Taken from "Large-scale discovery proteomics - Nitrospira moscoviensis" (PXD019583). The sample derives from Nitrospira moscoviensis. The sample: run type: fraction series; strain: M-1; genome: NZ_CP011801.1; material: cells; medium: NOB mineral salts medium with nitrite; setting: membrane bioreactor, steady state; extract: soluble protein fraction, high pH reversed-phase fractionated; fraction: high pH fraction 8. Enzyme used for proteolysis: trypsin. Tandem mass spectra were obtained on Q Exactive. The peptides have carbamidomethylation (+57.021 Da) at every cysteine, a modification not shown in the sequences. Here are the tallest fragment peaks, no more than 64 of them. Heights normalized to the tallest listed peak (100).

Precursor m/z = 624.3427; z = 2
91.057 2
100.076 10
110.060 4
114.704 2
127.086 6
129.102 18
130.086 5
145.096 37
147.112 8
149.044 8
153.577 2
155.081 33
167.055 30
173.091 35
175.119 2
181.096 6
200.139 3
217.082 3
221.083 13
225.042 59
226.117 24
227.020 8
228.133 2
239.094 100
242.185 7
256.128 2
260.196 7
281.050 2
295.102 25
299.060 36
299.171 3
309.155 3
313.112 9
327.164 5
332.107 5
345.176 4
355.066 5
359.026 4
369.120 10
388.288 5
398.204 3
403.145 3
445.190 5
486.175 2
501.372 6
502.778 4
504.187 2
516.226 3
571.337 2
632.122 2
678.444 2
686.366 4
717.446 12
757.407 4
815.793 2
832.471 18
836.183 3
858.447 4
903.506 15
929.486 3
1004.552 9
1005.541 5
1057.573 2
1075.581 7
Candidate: ATATADSELKIK (very high, 99%)
PTMs: none | Elemental formula: C53H94N14O20 | Error: -4.8 ppm | Cleavages seen: 9 of 11 | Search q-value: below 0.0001 | Source protein: Uncharacterized protein (NITMOv2_3645, A0A0K2GHE7) | Protein positions: 2-13 | Taxon: Nitrospira moscoviensis | Observed mass: 1246.671 Da
Identified fragments:
  147.112 y1
  260.196 y2
  388.288 y3
  501.372 y4
  717.446 y6
  832.471 y7
  903.506 y8
  1004.552 y9
  502.778 y9 2+
  1075.581 y10
  173.091 b2
  345.176 b4
  129.102 y1-H2O
  130.086 y1-NH3
  242.185 y2-H2O
  1057.573 y10-H2O
  155.081 b2-H2O
  226.117 b3-H2O
  327.164 b4-H2O
  398.204 b5-H2O
  145.096 a2
  332.107 internal-DSE
  403.145 internal-ADSE
  445.190 internal-DSEL